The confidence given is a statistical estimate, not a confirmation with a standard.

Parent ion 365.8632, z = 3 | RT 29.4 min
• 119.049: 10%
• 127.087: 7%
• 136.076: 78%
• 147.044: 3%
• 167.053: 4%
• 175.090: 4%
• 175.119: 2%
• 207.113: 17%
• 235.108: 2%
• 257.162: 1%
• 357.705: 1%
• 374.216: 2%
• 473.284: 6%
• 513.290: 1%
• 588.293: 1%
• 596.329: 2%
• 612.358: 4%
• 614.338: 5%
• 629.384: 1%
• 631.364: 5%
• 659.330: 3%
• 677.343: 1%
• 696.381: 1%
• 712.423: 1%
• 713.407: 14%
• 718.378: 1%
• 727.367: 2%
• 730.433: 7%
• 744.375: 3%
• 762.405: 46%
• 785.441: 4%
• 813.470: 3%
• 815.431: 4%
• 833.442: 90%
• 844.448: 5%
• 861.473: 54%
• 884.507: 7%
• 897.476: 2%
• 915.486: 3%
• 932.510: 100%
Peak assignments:
immonium Y	136.076
a2	207.113
b2	235.108
y2-NH3	257.162
y4	473.284
y5-NH3	612.358
y5	629.384
y6-H2O	712.423
y6-NH3	713.407
y6	730.433
y7-NH3	844.448
y7	861.473
y8-NH3	915.486
y8	932.510
Matches:
* YAMTRAQRV | very high
Chemical formula: C46H78N16O13S
Theoretical neutral mass: 1094.5655 Da
Precursor error: +2.1 ppm
Explained intensity: 58%
Backbone bonds with an ion: 5 of 8
Taxon: Homo sapiens
Order not shown by the fragments: A6-V9

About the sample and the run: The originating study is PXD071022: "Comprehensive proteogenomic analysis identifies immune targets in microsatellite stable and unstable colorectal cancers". The biological source of the sample is Homo sapiens. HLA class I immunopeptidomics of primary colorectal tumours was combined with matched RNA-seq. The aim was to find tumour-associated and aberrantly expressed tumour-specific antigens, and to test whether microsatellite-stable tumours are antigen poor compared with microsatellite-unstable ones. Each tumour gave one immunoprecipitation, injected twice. Sample details: material: primary tumor tissue (large intestine); clinical group: colorectal adenocarcinoma; extract: HLA class I peptides (W6/32 immunoprecipitation). Enzyme: none (no digestion step). Instrument used: Orbitrap Ascend.